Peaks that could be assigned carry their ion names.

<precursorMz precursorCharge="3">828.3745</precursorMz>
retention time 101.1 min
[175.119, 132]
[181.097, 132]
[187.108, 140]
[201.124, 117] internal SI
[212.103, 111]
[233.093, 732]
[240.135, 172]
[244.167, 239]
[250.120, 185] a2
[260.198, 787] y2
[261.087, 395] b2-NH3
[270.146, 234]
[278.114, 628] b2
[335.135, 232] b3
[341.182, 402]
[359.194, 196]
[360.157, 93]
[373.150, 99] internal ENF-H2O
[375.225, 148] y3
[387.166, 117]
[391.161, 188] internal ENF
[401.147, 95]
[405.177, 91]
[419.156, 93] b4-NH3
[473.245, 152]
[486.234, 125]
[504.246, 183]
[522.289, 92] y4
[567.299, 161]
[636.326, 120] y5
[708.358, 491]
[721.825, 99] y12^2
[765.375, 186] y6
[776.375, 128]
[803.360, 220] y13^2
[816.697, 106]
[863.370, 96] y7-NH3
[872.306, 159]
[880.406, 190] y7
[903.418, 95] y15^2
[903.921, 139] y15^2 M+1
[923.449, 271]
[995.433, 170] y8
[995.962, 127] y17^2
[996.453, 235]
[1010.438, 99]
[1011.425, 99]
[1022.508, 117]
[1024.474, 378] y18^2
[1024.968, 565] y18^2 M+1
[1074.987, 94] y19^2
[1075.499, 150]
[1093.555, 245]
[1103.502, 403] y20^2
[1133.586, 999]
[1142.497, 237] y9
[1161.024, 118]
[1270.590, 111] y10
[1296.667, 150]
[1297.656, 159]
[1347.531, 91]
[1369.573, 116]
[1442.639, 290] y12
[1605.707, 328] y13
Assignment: YNGTGGQSIYGDKFDDENFDLK
How sure: confident, 99%
Other candidates: n/a
Modifications: none
Calculated mass: 2482.0925 Da
Share of listed intensity explained: 48%
From protein: E3 SUMO-protein ligase RanBP2 (Ranbp2, Q9ERU9)
Protein's organism: Mus musculus
Observed mass: 2482.102 Da

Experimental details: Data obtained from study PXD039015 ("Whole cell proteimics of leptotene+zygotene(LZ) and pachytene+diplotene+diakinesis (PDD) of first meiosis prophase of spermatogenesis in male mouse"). The sample originates from Mus musculus. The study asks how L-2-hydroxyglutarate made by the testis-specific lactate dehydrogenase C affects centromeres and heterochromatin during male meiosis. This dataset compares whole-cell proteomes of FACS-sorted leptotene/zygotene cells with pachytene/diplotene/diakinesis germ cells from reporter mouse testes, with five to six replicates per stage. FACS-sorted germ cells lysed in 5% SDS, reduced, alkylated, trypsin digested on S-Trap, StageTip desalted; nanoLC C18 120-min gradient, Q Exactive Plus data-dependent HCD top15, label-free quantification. Peptides were generated by digestion with trypsin. Data were collected with HCD fragmentation on Q Exactive Plus.